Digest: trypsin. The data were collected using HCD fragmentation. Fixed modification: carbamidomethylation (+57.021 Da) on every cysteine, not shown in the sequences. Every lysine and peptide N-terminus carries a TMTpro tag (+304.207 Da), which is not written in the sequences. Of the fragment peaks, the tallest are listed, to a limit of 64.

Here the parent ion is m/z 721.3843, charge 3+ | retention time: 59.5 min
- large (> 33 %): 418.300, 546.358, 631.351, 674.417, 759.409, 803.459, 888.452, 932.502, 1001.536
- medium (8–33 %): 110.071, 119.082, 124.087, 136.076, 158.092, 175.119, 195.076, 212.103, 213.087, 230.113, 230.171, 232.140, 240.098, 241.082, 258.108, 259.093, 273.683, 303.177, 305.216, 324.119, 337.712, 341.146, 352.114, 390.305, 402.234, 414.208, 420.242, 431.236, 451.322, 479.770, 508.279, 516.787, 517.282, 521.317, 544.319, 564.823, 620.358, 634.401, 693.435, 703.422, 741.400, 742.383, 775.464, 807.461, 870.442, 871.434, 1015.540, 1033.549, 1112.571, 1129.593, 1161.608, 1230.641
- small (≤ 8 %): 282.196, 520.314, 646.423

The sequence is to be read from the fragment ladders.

The precursor is at m/z 721.3843, its charge is 3+, and its neutral mass is 2161.131 Da.

Reading the y ions from the C-terminus, with water plus a proton (19.018) as the start:
y1 175.119: +156.101 = R
y2 232.140: +57.021 = G
y3 303.177: +71.037 = A
y4 431.236: +128.059 = Q
y5 544.319: +113.083 = L/I
y6 631.351: +87.032 = S
y7 759.409: +128.058 = Q
y8 888.452: +129.043 = E
y9 1001.536: +113.084 = L/I
y10 1129.593: +128.057 = Q
y11 1230.641: +101.048 = T
The last y ion falls 931.50 short of MH+, which corresponds to a stretch of undetermined residues

b-ion ladder, read starting at the N-terminus, from a single proton (1.007):
b1 418.300: +417.293 = L/I with the terminal +304.21
b2 546.358: +128.058 = Q
b3 674.417: +128.059 = Q
b4 803.459: +129.042 = E
b5 932.502: +129.043 = E
b6 1033.549: +101.047 = T
b7 1161.608: +128.059 = Q

It matches LQQEETQLEQSIQAGR, which is 2161.130 Da by calculation. Caveat: nothing in these steps tells L from I.

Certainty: 0.99
Fragment ions: y1-NH3+ at 158.092; y1+ at 175.119; int(TQ-H2O) at 212.103; int(TQ) at 230.113; y2+ at 232.140; int(QE-H2O) at 240.098; int(EE-H2O) at 241.082; int(QE) at 258.108; int(EE) at 259.093; y3+ at 303.177; cleaved tag at 305.216; a1+ at 390.305; y4-NH3+ at 414.208; b1+ at 418.300; y4+ at 431.236; y5+ at 544.319; b2+ at 546.358; y6+ at 631.351; a3+ at 646.423; b3+ at 674.417; y7-H2O+ at 741.400; y7-NH3+ at 742.383; y7+ at 759.409; a4+ at 775.464; b4+ at 803.459; y8-H2O+ at 870.442; y8-NH3+ at 871.434; y8+ at 888.452; b5+ at 932.502; y9+ at 1001.536; b6-H2O+ at 1015.540; b6+ at 1033.549; y10-NH3+ at 1112.571; y10+ at 1129.593; b7+ at 1161.608; y11+ at 1230.641